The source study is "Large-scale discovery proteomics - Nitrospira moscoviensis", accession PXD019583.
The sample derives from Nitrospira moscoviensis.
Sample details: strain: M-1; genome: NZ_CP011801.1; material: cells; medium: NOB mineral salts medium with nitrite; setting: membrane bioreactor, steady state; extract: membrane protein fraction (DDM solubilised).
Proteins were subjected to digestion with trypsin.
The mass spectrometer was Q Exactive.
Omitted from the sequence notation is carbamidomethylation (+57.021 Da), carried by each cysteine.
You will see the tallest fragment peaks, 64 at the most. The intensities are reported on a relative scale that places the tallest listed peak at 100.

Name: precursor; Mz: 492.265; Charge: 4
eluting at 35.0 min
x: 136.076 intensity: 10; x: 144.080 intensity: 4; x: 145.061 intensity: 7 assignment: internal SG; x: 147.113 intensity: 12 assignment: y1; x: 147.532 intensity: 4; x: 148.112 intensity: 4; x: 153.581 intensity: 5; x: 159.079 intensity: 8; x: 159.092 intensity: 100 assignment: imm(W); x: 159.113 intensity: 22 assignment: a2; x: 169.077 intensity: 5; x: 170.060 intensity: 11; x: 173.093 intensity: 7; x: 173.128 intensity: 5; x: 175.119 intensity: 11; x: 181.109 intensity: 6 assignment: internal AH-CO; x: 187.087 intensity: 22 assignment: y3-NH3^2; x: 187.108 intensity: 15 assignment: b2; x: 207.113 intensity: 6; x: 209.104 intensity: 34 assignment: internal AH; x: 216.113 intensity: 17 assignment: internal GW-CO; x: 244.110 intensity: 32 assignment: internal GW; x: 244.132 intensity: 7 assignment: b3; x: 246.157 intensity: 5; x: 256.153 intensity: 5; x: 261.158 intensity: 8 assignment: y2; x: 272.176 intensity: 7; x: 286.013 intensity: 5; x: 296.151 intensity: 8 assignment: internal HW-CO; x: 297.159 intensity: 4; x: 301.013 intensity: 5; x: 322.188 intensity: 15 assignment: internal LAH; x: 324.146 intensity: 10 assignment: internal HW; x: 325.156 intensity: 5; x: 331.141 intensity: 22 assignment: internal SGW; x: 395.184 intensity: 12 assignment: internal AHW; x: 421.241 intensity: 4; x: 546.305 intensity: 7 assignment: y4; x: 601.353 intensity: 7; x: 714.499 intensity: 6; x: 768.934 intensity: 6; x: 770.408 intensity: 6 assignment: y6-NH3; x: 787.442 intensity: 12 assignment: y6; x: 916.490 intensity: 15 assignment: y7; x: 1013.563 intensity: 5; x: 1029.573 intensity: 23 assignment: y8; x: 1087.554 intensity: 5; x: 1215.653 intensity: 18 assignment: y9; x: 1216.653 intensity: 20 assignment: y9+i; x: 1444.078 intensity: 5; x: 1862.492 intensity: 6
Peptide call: VSGWLAHWLEQLRENK 99%
Modifications: none
Chemical formula: C90H136N26O24
Calculated mass: 1965.0221 Da
Explained intensity: 74%
Backbone bonds with an ion: 9 of 15
Protein match: Citrate synthase (gltA, A0A0K2GD35)
Measured neutral mass: 1965.031 Da
Order not fixed by the main ion series: V1-S2, W4-H7, Q11-L12, R13-E14